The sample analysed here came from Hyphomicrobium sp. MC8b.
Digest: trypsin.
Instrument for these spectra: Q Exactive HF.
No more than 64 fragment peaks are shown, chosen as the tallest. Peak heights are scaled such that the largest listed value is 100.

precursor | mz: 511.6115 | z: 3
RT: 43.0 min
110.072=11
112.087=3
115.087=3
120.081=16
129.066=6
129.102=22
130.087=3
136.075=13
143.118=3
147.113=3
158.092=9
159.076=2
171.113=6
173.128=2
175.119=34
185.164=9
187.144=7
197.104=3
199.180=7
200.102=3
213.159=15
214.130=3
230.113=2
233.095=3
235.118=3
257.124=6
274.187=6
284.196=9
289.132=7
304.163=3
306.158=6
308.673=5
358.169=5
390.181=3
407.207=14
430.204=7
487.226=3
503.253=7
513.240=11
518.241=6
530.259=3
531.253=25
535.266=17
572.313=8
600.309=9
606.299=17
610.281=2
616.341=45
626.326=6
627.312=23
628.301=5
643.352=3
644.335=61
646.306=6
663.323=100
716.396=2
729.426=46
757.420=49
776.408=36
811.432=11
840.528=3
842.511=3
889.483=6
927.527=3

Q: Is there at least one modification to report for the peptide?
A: No, none to report.

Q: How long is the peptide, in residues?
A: Number of residues: 14.

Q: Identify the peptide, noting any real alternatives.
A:
#1 GRSETLLLGAQTMR (0.99)

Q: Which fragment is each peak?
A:
mz,ion
175.12,y_1
306.16,y_2
407.21,y_3
535.27,y_4
606.30,y_5
663.32,y_6
776.41,y_7
214.13,b_2
430.20,b_4
531.25,b_5
644.34,b_6
757.42,b_7
927.53,b_9
158.09,y_1-NH3
289.13,y_2-NH3
390.18,y_3-NH3
518.24,y_4-NH3
197.10,b_2-NH3
513.24,b_5-H2O
257.12,b_5-H2O^2
626.33,b_6-H2O
627.31,b_6-NH3
503.25,a_5
616.34,a_6
729.43,a_7
129.07,internal-GA
143.12,internal-LG-CO
171.11,internal-LG
200.10,internal-AQ
230.11,internal-QT
233.10,internal-TM
284.20,internal-LLG
358.17,internal-GAQT
112.09,immonium R-NH3

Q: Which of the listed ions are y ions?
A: y1, y2, y3, y4, y5, y6 and y7.